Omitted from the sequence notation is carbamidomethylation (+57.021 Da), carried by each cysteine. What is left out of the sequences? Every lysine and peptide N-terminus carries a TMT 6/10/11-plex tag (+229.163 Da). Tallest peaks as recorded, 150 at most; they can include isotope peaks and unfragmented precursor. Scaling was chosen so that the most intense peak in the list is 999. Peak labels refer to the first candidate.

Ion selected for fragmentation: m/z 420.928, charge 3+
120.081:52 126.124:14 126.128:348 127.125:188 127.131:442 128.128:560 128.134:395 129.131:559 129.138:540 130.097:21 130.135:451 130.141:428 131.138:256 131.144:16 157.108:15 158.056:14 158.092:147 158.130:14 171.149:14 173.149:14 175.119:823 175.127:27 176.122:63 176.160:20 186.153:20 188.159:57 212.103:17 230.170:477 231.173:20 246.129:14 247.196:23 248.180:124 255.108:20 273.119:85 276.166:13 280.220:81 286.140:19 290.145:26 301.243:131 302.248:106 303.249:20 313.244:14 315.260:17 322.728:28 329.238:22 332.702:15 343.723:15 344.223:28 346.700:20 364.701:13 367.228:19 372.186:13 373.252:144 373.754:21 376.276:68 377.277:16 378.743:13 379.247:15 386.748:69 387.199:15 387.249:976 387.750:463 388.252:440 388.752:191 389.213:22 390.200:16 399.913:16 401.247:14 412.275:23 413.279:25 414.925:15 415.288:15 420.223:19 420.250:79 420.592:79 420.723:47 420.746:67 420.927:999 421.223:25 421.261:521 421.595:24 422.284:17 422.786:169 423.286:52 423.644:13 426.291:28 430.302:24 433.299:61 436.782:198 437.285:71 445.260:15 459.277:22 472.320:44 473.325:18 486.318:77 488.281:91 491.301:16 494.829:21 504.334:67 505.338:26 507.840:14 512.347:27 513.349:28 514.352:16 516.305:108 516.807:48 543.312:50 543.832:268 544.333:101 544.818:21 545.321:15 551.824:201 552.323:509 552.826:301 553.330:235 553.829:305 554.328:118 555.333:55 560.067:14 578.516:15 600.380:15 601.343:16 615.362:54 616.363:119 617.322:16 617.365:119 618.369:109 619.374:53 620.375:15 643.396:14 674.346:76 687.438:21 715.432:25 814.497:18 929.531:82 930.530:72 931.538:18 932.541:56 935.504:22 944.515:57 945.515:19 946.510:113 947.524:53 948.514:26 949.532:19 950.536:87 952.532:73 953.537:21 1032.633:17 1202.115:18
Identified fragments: y1 = 175.119, y2 = 290.145, y3 = 389.213, y4 = 488.281, y5 = 617.322, y6 = 674.346, b2^2 = 322.728, b3^2 = 387.249, b4^2 = 436.782, b5^2 = 486.318, b6^2 = 543.832, y1-H2O = 157.108, y1-NH3 = 158.092, y2-NH3 = 273.119, y3-NH3 = 372.186, precursor-H2O^3 = 414.925, precursor^3 = 420.927, internal-GEV = 286.140, tag ion = 230.170, reporter ion = 126.124, reporter ion = 126.128, reporter ion = 127.125, reporter ion = 127.131, reporter ion = 128.128, reporter ion = 128.134, reporter ion = 129.131, reporter ion = 129.138, reporter ion = 130.135, reporter ion = 130.141, reporter ion = 131.138, reporter ion = 131.144, y1+i = 176.122, tag ion+i = 231.173, b3^2+i = 387.750, b3^2+2i = 388.252, b3^2+3i = 388.752, precursor^3+i = 421.261, precursor^3+2i = 421.595, b4^2+i = 437.285, b6^2+i = 544.333
Interpretation: KGEVVDR
Probability correct: 0.99
Modifications: only the fixed ones
Source protein: Cullin-3 (CUL3, Q13618)
Taxon: Homo sapiens
Measured neutral mass: 1259.762 Da

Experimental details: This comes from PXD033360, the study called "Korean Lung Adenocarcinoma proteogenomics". Source species: Homo sapiens. Experimental condition: material: lung tissue; clinical group: never-smoker lung adenocarcinoma without EGFR or ALK alteration; extract: tryptic peptides, high-pH reversed-phase fraction, global proteome; fraction: 17. Cleavage enzyme: trypsin. The fragmentation method was HCD, and the measurements were made on Q Exactive.